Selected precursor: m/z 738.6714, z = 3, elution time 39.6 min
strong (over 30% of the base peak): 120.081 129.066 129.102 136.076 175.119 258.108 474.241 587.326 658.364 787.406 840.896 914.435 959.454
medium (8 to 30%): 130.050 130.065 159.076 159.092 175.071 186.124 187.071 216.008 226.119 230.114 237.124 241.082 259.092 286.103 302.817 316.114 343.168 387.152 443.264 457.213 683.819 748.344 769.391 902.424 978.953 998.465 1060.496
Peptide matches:
1. AGEEFGKEVNATGDEAINNAR plus a sodium ion in place of a proton (+21.982 Da), site not determined 90%
Precursor neutral mass: 2212.992 Da
Ion assignments:
  120.081 imm. F
  129.066 b2
  159.076 internal TG
  175.119 y1
  186.124 internal GK
  187.071 internal GE
  230.114 a3
  241.082 internal EE-H2O
  258.108 b3
  259.092 internal EE
  316.114 internal GEE
  343.168 y3-NH3
  387.152 b4
  457.213 y4-NH3
  474.241 y4
  587.326 y5
  658.364 y6
  748.344 y14 2+
  769.391 y7-H2O
  787.406 y7
  840.896 y16 2+
  902.424 y8
  914.435 y17 2+
  959.454 y9
  978.953 y18 2+
  1060.496 y10

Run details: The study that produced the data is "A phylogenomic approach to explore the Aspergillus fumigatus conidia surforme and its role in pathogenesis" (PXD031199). Experimental condition: material: conidial surface peptides (trypsin shaving); medium: potato dextrose agar. The protease used was trypsin. Instrument of acquisition: Q Exactive HF.